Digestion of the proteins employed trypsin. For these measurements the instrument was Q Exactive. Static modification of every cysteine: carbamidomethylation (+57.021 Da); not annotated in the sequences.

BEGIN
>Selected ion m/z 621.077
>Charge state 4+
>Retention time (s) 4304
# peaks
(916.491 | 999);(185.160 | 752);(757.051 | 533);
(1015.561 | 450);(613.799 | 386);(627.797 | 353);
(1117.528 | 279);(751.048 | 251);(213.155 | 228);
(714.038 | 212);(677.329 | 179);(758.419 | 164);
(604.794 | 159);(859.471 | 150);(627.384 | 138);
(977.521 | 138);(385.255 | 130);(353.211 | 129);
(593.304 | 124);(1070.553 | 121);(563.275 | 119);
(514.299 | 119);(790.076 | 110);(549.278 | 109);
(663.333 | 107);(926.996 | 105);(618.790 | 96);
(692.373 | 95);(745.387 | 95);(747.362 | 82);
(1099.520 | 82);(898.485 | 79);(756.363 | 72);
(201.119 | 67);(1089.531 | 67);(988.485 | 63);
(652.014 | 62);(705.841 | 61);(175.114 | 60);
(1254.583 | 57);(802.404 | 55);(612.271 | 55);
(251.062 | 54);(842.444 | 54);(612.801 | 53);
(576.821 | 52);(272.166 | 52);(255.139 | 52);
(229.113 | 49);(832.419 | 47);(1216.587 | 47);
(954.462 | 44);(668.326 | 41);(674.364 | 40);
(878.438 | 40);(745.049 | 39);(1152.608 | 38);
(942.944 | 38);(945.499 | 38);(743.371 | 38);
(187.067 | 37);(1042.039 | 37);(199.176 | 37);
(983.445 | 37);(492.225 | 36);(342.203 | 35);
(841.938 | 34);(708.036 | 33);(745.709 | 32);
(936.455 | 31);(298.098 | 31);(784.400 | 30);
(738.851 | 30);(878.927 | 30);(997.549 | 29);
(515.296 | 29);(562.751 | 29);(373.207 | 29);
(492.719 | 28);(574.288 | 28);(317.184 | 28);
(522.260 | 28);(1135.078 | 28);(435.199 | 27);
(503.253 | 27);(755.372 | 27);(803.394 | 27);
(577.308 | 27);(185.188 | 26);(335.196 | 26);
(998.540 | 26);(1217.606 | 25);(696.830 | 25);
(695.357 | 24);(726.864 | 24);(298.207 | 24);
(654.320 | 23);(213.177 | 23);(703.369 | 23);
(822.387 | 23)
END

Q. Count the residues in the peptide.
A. It has 22 residues.

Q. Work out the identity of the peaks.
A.
385.255 y3 +LPR
514.299 y4 +E
627.384 y5 +I
758.419 y6 +M
859.471 y7 +T
916.491 y8 +G
1015.561 y9 +V
841.938 y14(2+)
898.485 y15(2+) +I
926.996 y16(2+) +G
977.521 y17(2+) +T
652.014 y17(3+)
1042.039 y18(2+) +E
1070.553 y19(2+) +G
714.038 y19(3+)
1135.078 y20(2+) +E
757.051 y20(3+)
790.076 y21(3+) +V
342.203 b3 +LVE
842.444 y7-NH3
997.549 y9-H2O
998.540 y9-NH3
668.326 b7-H2O

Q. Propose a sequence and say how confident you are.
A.
* LVEGETGIRPNYHVGTMIELPR	99%

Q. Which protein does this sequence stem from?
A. Pyruvate, phosphate dikinase (EHO51_12050, A0A3G8M9L3, Methylocystis rosea), residues 740 to 761; the same sequence is also encoded elsewhere (other genes: 1).

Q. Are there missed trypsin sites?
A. No site was missed.

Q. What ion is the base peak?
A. m/z 916.491, ion y8, the last 8 residues (GTMIELPR), charge 1+.

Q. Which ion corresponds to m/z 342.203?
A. m/z 342.203 corresponds to b3, i.e. the first 3 residues (LVE), charge 1+.